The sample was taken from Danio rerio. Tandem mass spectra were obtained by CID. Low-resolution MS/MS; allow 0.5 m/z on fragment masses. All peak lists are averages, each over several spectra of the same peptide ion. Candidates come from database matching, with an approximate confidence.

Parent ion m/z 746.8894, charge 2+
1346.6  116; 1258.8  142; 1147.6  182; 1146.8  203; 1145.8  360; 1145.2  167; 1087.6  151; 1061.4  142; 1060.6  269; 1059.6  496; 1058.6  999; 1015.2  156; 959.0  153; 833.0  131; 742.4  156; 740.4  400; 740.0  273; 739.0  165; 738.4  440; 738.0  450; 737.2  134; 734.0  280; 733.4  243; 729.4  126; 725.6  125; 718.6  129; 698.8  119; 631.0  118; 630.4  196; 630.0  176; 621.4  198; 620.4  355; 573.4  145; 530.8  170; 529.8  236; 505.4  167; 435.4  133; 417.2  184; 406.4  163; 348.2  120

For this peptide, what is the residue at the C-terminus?
It is lysine (K).

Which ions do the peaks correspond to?
y9 1058.6
y9 isotope 1059.6
precursor-H2O++ 738.0
y10 1145.8
y5 620.4
y6 733.4
y9++ 529.8
y10 isotope 1146.8
b4-H2O 417.2
y11++ 630.0
y4 505.4
y3 406.4
b7-H2O 742.4
b10 1087.6
y10++ 573.4
y11 1258.8
b4 435.4
b3 348.2
b12 1346.6

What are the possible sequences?
SFLSPEVLDVMQK, confident, 99%

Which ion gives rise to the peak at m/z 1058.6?
The peak at m/z 1058.6 belongs to y9, i.e. the last 9 residues (PEVLDVMQK), charge 1+.

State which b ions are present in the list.
b3, b4, b10 and b12.

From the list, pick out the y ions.
y3, y4, y5, y6, y9, y10 and y11.

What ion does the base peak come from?
The signal at m/z 1058.6 is annotated y9: the last 9 residues (PEVLDVMQK), charge 1+.